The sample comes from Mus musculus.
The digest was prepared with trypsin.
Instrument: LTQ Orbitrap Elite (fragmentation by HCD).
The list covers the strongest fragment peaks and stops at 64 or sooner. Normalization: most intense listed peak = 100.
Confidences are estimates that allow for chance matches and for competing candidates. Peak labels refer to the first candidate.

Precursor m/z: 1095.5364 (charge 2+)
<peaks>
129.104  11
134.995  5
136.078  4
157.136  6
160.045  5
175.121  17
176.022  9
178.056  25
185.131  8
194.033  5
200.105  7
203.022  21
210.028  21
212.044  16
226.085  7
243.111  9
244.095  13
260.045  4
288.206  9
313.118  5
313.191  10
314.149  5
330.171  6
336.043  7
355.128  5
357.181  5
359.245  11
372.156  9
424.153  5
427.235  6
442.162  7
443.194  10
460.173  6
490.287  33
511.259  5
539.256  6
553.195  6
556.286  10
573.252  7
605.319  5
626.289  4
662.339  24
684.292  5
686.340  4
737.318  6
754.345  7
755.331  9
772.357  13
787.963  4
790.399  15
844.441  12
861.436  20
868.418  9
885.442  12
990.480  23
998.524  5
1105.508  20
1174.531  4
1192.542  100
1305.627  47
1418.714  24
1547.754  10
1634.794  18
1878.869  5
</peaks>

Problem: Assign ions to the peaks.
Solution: 175.121 = y1, 288.206 = y2, 359.245 = y3, 490.287 = y4, 605.319 = y5, 662.339 = y6, 790.399 = y7, 861.436 = y8, 990.480 = y9, 1105.508 = y10, 1192.542 = y11, 1305.627 = y12, 1418.714 = y13, 1547.754 = y14, 1634.794 = y15, 185.131 = b2, 313.191 = b3, 427.235 = b4, 772.357 = b7, 885.442 = b8, 998.524 = b9, 1174.531 = y11-H2O, 539.256 = b5-NH3, 626.289 = b6-NH3, 754.345 = b7-H2O, 755.331 = b7-NH3, 868.418 = b8-NH3, 157.136 = a2, 200.105 = int. AQ, 226.085 = int. NE-H2O, 243.111 = int. QN, 244.095 = int. NE, 314.149 = int. AQN, 330.171 = int. SEL, 372.156 = int. QNE, 443.194 = int. AQNE, 460.173 = int. NESE

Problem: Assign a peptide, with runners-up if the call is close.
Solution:
#1 IAQNESELISDEAQGDMALR [highly likely, 90%]

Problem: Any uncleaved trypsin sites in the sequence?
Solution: No.

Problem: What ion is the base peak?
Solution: At m/z 1192.542: y11, corresponding to the last 11 residues (SDEAQGDMALR), charge 1+.

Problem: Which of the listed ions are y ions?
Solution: y1, y2, y3, y4, y5, y6, y7, y8, y9, y10, y11, y12, y13, y14 and y15.